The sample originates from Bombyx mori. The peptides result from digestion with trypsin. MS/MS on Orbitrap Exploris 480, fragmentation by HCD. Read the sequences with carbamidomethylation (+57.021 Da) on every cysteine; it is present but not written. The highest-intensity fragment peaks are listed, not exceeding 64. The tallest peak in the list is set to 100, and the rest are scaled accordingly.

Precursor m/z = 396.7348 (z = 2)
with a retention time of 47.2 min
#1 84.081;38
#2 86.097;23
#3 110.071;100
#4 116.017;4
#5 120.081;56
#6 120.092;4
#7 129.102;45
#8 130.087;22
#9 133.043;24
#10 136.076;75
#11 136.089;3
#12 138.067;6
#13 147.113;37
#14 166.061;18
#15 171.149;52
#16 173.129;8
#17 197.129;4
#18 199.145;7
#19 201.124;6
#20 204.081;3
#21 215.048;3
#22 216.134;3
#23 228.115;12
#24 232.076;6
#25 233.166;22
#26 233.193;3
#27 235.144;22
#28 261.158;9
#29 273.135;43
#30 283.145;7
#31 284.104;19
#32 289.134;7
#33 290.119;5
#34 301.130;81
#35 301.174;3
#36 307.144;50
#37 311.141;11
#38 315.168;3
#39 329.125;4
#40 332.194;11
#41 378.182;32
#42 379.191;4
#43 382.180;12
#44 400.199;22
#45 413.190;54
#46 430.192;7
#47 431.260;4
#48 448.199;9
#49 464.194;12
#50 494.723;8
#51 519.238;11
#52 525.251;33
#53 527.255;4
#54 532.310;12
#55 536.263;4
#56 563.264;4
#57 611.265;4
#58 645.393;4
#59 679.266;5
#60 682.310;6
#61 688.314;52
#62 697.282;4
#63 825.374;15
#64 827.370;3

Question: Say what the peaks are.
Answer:
m/z 120.081: immonium F
m/z 129.102: y1-H2O
m/z 84.081: immonium K-NH3
m/z 147.113: y1
m/z 86.097: immonium L/I
m/z 233.166: a2
m/z 130.087: y1-NH3
m/z 532.310: b5
m/z 332.194: y3
m/z 261.158: b2
m/z 645.393: y6
m/z 431.260: y4
m/z 315.168: y3-NH3
m/z 216.134: y4++

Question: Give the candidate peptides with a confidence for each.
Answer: FLTVANK
P(correct): 98%

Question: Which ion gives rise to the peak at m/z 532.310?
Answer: The ion b5 accounts for m/z 532.310: the first 5 residues (FLTVA), charge 1+.